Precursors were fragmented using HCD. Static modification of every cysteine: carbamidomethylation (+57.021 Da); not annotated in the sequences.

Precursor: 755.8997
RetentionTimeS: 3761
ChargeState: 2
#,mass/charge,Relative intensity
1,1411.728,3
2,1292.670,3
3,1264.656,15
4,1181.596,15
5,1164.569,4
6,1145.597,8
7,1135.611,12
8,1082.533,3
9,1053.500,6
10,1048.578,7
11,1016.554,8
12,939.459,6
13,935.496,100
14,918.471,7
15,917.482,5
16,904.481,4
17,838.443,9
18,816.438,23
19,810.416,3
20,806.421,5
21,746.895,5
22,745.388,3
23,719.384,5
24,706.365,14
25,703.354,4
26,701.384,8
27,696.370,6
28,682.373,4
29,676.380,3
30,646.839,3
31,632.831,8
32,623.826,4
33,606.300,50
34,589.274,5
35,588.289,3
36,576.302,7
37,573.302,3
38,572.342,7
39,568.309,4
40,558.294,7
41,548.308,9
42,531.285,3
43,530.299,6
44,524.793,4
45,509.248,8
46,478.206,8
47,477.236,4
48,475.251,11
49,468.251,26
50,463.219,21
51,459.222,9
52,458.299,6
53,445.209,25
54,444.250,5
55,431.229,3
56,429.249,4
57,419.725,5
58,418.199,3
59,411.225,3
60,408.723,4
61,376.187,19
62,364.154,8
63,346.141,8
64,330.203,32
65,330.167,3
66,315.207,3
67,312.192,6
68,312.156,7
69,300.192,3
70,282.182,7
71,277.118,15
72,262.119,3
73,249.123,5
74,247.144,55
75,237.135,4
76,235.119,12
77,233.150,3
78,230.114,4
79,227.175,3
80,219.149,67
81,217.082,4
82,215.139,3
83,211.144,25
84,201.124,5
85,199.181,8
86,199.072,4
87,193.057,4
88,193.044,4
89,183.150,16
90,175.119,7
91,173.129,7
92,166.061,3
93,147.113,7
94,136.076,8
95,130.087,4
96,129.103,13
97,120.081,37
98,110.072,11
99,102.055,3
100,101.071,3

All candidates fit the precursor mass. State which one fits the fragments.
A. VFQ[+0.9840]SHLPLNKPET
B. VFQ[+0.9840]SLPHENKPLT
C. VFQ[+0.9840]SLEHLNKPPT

The peptide is VFQ[+0.9840]SLPHENKPLT (B). The number of matched b and y ions is 15 for A, 26 for B and 15 for C.

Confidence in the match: 0.99
Fragment ions: {"102.055": "y1-H2O", "110.072": "H immonium", "120.081": "F immonium", "173.129": "int SL-CO", "183.150": "int LP-CO", "199.072": "int Q[+0.9840]S-H2O", "201.124": "int SL", "211.144": "int LP", "215.139": "y2-H2O", "217.082": "int Q[+0.9840]S", "219.149": "a2", "233.150": "y2", "235.119": "int PH", "247.144": "b2", "249.123": "int FQ[+0.9840]-CO", "277.118": "int FQ[+0.9840]", "312.156": "int Q[+0.9840]SL-H2O", "312.192": "y3-H2O", "330.167": "int Q[+0.9840]SL", "330.203": "y3", "376.187": "b3", "419.725": "y7^2", "445.209": "b4-H2O", "458.299": "y4", "463.219": "b4", "468.251": "y8^2", "477.236": "int FQ[+0.9840]SL", "478.206": "int PHEN", "509.248": "int HENK", "524.793": "y9^2", "548.308": "a5", "558.294": "b5-H2O", "568.309": "y10^2", "572.342": "y5", "576.302": "b5", "606.300": "int PHENK", "623.826": "y11-H2O^2", "632.831": "y11^2", "696.370": "b12^2", "701.384": "y6", "703.354": "int PHENKP", "706.365": "y12^2", "746.895": "prec-H2O^2", "810.416": "b7", "838.443": "y7", "917.482": "y8-H2O", "918.471": "y8-NH3", "935.496": "y8", "939.459": "b8", "1048.578": "y9", "1053.500": "b9", "1135.611": "y10", "1164.569": "b10-NH3", "1181.596": "b10", "1264.656": "y11", "1411.728": "y12"}